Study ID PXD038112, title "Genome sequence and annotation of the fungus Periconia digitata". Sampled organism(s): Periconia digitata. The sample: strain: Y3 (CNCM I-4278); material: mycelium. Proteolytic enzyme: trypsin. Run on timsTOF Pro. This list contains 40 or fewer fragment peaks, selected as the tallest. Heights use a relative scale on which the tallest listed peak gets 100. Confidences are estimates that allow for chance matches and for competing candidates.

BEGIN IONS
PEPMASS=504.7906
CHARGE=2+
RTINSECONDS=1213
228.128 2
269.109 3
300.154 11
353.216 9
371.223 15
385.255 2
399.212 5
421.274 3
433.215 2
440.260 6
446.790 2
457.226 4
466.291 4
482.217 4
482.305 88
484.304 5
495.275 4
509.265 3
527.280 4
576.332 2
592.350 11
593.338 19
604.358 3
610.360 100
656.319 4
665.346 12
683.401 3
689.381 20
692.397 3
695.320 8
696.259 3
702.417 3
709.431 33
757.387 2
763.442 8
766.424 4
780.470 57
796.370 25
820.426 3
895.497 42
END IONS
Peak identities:
y3+ 385.255
y4+ 482.305
y5+ 610.360
y6+ 709.431
y7+ 780.470
y8+ 895.497
b3+ 300.154
b5+ 527.280
y5-NH3+ 593.338
y7-NH3+ 763.442
b5-H2O+ 509.265
Best hit: LDAVQPLPR, 99%
Modifications: none
Error: -9.6 ppm
Backbone bonds with an ion: 6 of 8
Protein match: Uncharacterized protein (PDIGIT_LOCUS3561, A0A9W4U7M5)
Taxon: Periconia digitata
Neutral mass: 1007.567 Da
Residues whose order the peaks leave open: L7-R9